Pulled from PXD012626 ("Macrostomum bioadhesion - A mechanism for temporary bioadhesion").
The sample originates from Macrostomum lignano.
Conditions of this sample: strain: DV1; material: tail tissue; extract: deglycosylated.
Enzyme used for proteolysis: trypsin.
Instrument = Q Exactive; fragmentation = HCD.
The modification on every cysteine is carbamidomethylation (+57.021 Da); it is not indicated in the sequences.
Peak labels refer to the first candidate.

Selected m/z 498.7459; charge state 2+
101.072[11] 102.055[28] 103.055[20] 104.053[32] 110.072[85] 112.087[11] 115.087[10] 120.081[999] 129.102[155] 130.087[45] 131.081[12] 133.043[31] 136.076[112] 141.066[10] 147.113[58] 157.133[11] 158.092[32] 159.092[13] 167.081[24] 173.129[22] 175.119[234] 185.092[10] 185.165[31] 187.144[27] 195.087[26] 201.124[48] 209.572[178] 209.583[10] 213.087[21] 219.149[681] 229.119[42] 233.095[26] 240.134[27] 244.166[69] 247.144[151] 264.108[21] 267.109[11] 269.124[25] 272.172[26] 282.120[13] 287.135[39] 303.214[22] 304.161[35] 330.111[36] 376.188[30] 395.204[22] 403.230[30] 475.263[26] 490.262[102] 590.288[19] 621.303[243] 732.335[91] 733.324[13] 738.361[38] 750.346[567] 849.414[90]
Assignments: 102.055 (Imm-E) | 104.053 (Imm-M) | 112.087 (Imm-R-NH3) | 120.081 (Imm-F) | 158.092 (y(1)-NH3) | 175.119 (y(1)) | 201.124 (internal VE-CO) | 219.149 (a(2)) | 229.119 (internal VE) | 247.144 (b(2)) | 287.135 (y(2)-NH3) | 304.161 (y(2)) | 376.188 (b(3)) | 403.230 (y(3)) | 490.262 (y(4)) | 621.303 (y(5)) | 732.335 (y(6)-H2O) | 733.324 (y(6)-NH3) | 750.346 (y(6)) | 849.414 (y(7))
Leading candidate: FVEMSVER
Chance of being right: 0.99
Modifications: none
Elemental formula: C43H69N11O14S
Precursor error: +2.6 ppm
Intensity explained: 73%
Precursor neutral mass: 995.477 Da
Order not fixed by the main ion series: none